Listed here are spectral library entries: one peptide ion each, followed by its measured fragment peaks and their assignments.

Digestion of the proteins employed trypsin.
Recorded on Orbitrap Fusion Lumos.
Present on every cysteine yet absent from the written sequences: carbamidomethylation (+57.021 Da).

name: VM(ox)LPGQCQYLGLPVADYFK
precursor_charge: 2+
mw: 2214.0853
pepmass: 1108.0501
productMz: [101.788,120.080,122.727,129.102,130.086,136.076,147.113,152.833,155.118,166.086,169.133,197.127,230.082,247.110,255.145,268.166,283.139,289.096,294.181,300.168,340.193,350.136,352.164,360.195,383.191,415.177,416.884,418.573,443.172,446.206,452.156,457.241,460.197,502.562,516.935,518.256,546.260,571.228,572.271,643.300,649.098,693.320,706.296,710.354,734.295,774.130,819.378,839.426,847.371,904.398,928.961,952.488,953.499,989.481,990.498,1009.537,1017.476,1122.619,1285.683,1960.440]
abundance: [2,3,3,5,3,10,10,3,3,43,8,7,7,40,5,5,24,8,15,4,4,5,6,9,27,5,4,4,11,5,6,23,8,4,4,7,6,12,16,24,4,5,6,4,15,4,6,100,10,8,14,4,5,6,5,41,24,24,11,6]
label: [null,"Imm-F",null,"y1-H2O","y1-NH3","Imm-Y","y1",null,null,null,"internal-PV-CO","internal-PV",null,"b2",null,"internal-LPG","internal-PGQ","internal-QC","y2",null,null,"internal-ADY",null,"b3","internal-PVAD",null,null,null,"internal-PGQC",null,"internal-CQY",null,null,null,null,null,null,"internal-PGQCQ","y4",null,null,"internal-PVADYF",null,null,"internal-PGQCQY",null,null,"y7",null,null,null,null,null,null,null,"y9",null,"y10","y11",null]
Estimated confidence: high

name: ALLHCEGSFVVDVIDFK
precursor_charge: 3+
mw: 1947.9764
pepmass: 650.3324
productMz: [101.071,110.071,120.081,129.102,136.075,147.113,157.133,168.076,169.060,171.113,171.149,177.102,183.149,185.103,185.164,186.087,187.107,191.118,203.114,205.097,211.108,215.102,219.112,219.149,223.156,228.134,231.112,231.150,235.107,236.138,239.174,240.134,245.165,247.143,276.134,285.157,288.134,293.165,294.181,314.173,316.128,318.181,321.159,330.180,333.155,359.169,366.181,375.201,378.181,386.179,387.162,395.207,404.189,409.206,420.228,423.200,441.212,443.214,458.239,475.265,477.251,486.240,494.277,503.259,506.237,522.269,533.251,534.232,542.279,548.284,551.259,577.310,590.280,595.300,604.321,605.307,615.294,621.358,622.337,632.316,666.270,724.345,736.388,781.361,835.456,837.479,840.397,850.387,862.411,868.399,902.388,934.518,969.453,987.466,997.456,1015.466,1081.576,1089.446,1114.531,1202.565]
abundance: [4,4,66,5,1,5,3,3,2,2,3,10,2,2,2,9,4,12,6,23,2,7,22,26,2,17,6,1,2,1,2,4,1,17,100,8,8,6,24,6,20,9,21,17,28,18,9,37,13,8,77,30,23,13,13,40,6,7,28,9,16,5,26,20,22,46,9,29,2,5,18,3,2,4,5,21,2,12,20,16,2,3,35,7,36,2,2,23,2,22,2,7,4,7,26,24,2,2,11,3]
label: [null,"Imm-H","Imm-F","y1-H2O",null,"y1","a2",null,null,null,null,null,null,null,null,null,null,null,null,null,null,null,null,null,null,null,null,null,null,null,null,null,null,null,null,null,null,null,"y2","internal-VVD",null,null,null,null,null,null,null,null,null,null,null,null,null,"y3",null,null,null,"internal-DVID",null,null,null,null,null,null,null,null,null,null,null,null,"y14^3",null,null,"b5","y11-H2O^2",null,null,"y5",null,null,null,"b6","y6","b7","y7",null,"a8","b8-H2O",null,"b8",null,"y8",null,"a9","b9-H2O","b9","y9",null,"b10",null]
Estimated confidence: high